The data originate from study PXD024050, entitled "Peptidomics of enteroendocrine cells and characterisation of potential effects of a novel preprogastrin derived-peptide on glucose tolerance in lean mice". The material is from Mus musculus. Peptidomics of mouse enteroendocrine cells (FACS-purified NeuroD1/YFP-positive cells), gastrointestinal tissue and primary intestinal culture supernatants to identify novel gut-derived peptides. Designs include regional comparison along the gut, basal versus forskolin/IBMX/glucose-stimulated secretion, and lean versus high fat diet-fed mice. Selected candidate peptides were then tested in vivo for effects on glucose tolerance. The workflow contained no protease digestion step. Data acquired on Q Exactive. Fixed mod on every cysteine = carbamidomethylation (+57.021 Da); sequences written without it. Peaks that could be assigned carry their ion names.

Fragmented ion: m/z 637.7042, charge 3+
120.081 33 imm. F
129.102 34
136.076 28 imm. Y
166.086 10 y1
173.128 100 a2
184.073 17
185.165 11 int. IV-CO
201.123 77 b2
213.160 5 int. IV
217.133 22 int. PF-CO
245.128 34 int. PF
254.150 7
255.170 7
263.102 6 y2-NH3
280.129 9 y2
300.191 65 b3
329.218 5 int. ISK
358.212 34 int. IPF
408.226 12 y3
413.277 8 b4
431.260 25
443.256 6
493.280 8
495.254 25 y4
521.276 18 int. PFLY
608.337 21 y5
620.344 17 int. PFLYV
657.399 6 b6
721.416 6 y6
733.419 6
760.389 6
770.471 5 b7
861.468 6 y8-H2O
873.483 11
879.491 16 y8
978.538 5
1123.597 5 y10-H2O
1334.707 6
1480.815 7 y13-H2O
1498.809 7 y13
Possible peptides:
* SIVIPFLYVGTLISKNF, very strong
Intensity explained: 81% | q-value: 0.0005 | Protein's organism: Mus musculus | Order not fixed by the main ion series: S1-I2, P5-F6, Y8-V9, G10-T11